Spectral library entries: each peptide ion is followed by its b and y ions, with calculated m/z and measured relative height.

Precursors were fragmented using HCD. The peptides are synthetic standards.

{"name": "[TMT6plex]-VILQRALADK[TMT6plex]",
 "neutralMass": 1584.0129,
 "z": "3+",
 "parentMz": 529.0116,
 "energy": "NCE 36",
 "mz": [329.239, 376.276, 420.287, 442.323, 491.303, 555.407, 562.340, 572.356, 605.379, 628.898, 675.424, 683.465, 746.461],
 "rel_int": [25, 88, 50, 50, 50, 38, 75, 12, 100, 50, 38, 25, 50],
 "label": ["b1", "y1", "b5^2+", "b2", "y2", "b3", "y3", "y8^2+", "b9^2+", "y9^2+", "y4", "b4", "y5"]}

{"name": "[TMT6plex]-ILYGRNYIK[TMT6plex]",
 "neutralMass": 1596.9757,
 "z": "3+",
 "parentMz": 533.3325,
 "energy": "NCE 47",
 "mz": [343.254, 376.276, 416.766, 456.338, 473.787, 489.360, 555.319, 571.830, 619.402, 628.372, 652.423, 676.423, 766.466, 1255.736],
 "rel_int": [74, 100, 12, 65, 5, 36, 4, 3, 20, 4, 11, 13, 8, 1],
 "label": ["b1", "y1", "b5^2+", "b2", "b6^2+", "y2", "b7^2+", "y7^2+", "b3", "y8^2+", "y3", "b4", "y4", "y8"]}

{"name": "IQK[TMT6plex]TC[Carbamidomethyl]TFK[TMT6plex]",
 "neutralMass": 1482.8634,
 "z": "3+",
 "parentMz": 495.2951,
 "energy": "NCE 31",
 "mz": [242.150, 300.208, 312.700, 350.731, 376.276, 392.715, 443.239, 481.271, 523.344, 599.408, 621.868, 624.392, 685.897, 700.456, 784.422, 885.470],
 "rel_int": [26, 36, 3, 8, 100, 3, 6, 22, 60, 13, 92, 87, 21, 6, 28, 15],
 "label": ["b2", "b3^2+", "y3^2+", "b4^2+", "y1", "y4^2+", "y5^2+", "b6^2+", "y2", "b3", "y6^2+", "y3", "y7^2+", "b4", "y4", "y5"]}

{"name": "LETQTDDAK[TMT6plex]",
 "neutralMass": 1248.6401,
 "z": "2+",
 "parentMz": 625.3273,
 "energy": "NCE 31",
 "mz": [243.134, 344.182, 376.276, 447.313, 453.740, 504.264, 562.340, 677.367, 778.414, 906.473, 1007.521],
 "rel_int": [39, 9, 36, 39, 8, 13, 34, 58, 100, 15, 20],
 "label": ["b2", "b3", "y1", "y2", "y6^2+", "y7^2+", "y3", "y4", "y5", "y6", "y7"]}

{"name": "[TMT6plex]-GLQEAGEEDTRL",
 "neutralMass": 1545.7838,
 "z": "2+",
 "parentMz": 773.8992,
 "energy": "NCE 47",
 "mz": [287.192, 288.203, 389.251, 400.276, 504.278, 528.334, 633.320, 657.377, 728.414, 785.435, 819.384, 890.421, 914.478, 1043.521, 1147.523, 1158.548, 1260.607],
 "rel_int": [62, 12, 100, 40, 4, 35, 3, 32, 11, 11, 1, 4, 6, 2, 1, 4, 1],
 "label": ["b1", "y2", "y3", "b2", "y4", "b3", "y5", "b4", "b5", "b6", "y7", "y8", "b7", "b8", "y10", "b9", "y11"]}

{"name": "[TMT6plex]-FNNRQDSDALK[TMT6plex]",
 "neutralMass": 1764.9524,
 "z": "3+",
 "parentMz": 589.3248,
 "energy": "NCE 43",
 "mz": [376.276, 377.239, 381.216, 445.246, 489.360, 491.282, 502.759, 560.397, 603.789, 605.324, 639.307, 675.424, 695.849, 761.426, 762.456, 877.483, 1004.511, 1206.570],
 "rel_int": [100, 25, 13, 4, 29, 25, 46, 54, 61, 18, 8, 8, 6, 6, 17, 11, 6, 6],
 "label": ["y1", "b1", "b4^2+", "b5^2+", "y2", "b2", "b6^2+", "y3", "b8^2+", "b3", "b9^2+", "y4", "b10^2+", "b4", "y5", "y6", "b6", "b8"]}

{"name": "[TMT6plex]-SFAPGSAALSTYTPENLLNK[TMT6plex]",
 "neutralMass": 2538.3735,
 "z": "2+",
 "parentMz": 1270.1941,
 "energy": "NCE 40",
 "mz": [317.202, 376.276, 464.271, 490.319, 535.308, 603.403, 632.361, 689.382, 716.487, 776.414, 830.530, 847.451, 918.488, 959.572, 1031.572, 1056.625, 1118.604, 1157.673, 1219.652, 1320.736, 1382.715, 1421.784, 1483.763, 1508.816, 1621.900],
 "rel_int": [60, 41, 96, 46, 100, 29, 4, 11, 13, 24, 16, 28, 35, 2, 20, 51, 10, 11, 5, 7, 5, 4, 5, 7, 2],
 "label": ["b1", "y1", "b2", "y2", "b3", "y3", "b4", "b5", "y4", "b6", "y5", "b7", "b8", "y6", "b9", "y7", "b10", "y8", "b11", "y9", "b12", "y10", "b13", "y11", "y12"]}

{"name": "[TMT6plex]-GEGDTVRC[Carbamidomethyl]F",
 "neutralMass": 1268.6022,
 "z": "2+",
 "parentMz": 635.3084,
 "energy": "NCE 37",
 "mz": [166.086, 287.192, 326.117, 416.234, 472.754, 473.256, 552.769, 581.286, 588.283, 682.334, 689.330, 788.399, 797.361, 854.383, 983.425],
 "rel_int": [4, 7, 19, 13, 32, 22, 6, 7, 100, 63, 58, 26, 2, 17, 4],
 "label": ["y1", "b1", "y2", "b2", "b7^2+", "b3", "b8^2+", "y4", "b4", "y5", "b5", "b6", "y6", "y7", "y8"]}

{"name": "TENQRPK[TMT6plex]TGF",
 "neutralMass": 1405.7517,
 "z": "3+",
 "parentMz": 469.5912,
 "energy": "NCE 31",
 "mz": [166.086, 223.108, 231.098, 467.787, 531.817, 588.838, 653.359, 778.466],
 "rel_int": [8, 3, 14, 10, 18, 100, 36, 18],
 "label": ["y1", "y2", "b2", "y6^2+", "y7^2+", "y8^2+", "y9^2+", "y5"]}

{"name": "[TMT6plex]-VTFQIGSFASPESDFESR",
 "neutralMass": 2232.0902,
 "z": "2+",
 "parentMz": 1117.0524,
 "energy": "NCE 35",
 "mz": [175.119, 262.151, 329.239, 391.194, 430.286, 538.262, 577.355, 636.281, 653.289, 705.413, 740.321, 818.497, 869.364, 875.519, 962.551, 966.416, 1053.448, 1109.619, 1124.485, 1180.656, 1267.688, 1271.554, 1358.586, 1415.607, 1493.784, 1528.691, 1580.816, 1656.750, 1695.843, 1803.818, 1904.866, 1971.954],
 "rel_int": [21, 49, 66, 4, 48, 90, 39, 4, 7, 100, 28, 40, 2, 21, 23, 33, 21, 17, 22, 23, 25, 16, 16, 75, 6, 37, 1, 16, 9, 18, 31, 2],
 "label": ["y1", "y2", "b1", "y3", "b2", "y4", "b3", "y11^2+", "y5", "b4", "y6", "b5", "y7", "b6", "b7", "y8", "y9", "b8", "y10", "b9", "b10", "y11", "y12", "y13", "b12", "y14", "b13", "y15", "b14", "y16", "y17", "b16"]}

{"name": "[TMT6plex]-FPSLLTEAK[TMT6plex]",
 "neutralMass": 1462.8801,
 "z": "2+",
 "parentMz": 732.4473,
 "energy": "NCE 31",
 "mz": [376.276, 377.239, 447.313, 474.291, 544.332, 561.323, 576.355, 674.407, 677.403, 787.492, 790.487, 888.539, 903.571, 990.603, 1017.582, 1087.656],
 "rel_int": [14, 100, 22, 2, 7, 5, 9, 9, 19, 7, 10, 2, 3, 3, 5, 44],
 "label": ["y1", "b1", "y2", "b2", "y8^2+", "b3", "y3", "b4", "y4", "b5", "y5", "b6", "y6", "y7", "b7", "y8"]}